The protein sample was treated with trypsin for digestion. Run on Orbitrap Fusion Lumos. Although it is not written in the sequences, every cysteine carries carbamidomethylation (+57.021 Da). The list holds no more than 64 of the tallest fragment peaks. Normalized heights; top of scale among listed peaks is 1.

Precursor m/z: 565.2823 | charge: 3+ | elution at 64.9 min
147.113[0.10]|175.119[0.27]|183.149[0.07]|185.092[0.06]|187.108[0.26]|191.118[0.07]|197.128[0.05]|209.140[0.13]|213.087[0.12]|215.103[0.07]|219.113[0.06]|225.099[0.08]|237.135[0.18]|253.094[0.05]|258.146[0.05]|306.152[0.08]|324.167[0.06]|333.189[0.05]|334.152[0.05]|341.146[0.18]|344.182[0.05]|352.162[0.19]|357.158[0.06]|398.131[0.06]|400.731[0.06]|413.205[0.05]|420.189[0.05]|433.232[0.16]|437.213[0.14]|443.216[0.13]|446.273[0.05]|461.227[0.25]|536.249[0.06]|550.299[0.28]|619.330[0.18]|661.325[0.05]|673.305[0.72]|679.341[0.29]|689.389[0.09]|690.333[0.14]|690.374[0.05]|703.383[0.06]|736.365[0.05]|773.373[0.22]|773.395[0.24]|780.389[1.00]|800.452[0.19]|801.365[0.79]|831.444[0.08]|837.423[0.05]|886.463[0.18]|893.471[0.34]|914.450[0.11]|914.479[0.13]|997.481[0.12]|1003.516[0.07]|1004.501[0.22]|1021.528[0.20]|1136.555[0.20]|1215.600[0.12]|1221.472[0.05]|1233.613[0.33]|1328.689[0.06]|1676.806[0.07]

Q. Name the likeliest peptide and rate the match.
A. HVSHPDQITEIFDR
How sure: 99%

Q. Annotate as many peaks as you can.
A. y1 = 175.12, y3 = 437.21, y3^2 = 219.11, y4 = 550.30, y5 = 679.34, y6 = 780.39, y7 = 893.47, y8 = 1021.53, y9 = 1136.56, y10 = 1233.61, b2 = 237.14, b3 = 324.17, b4 = 461.23, b6 = 673.31, b7 = 801.37, b8 = 914.45, y3-NH3 = 420.19, y5-H2O = 661.33, y8-H2O = 1003.52, y8-NH3 = 1004.50, y10-H2O = 1215.60, b4-H2O = 443.22, b9-H2O = 997.48, a2 = 209.14, a4 = 433.23, a7 = 773.37, int(PD-CO) = 185.09, int(VS) = 187.11, int(PD) = 213.09, int(SH) = 225.10, int(PDQ) = 341.15, int(ITE) = 344.18

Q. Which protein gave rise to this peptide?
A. Aminopeptidase (g.26293, A0A1B6FX35, Cuerna arida), residues 407 to 420 (other genes whose proteins hold it: 1).

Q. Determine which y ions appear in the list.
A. y1, y3, y4, y5, y6, y7, y8, y9 and y10.

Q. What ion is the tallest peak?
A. The ion observed at m/z 780.389 is y6. It represents the last 6 residues (TEIFDR), charge 1+.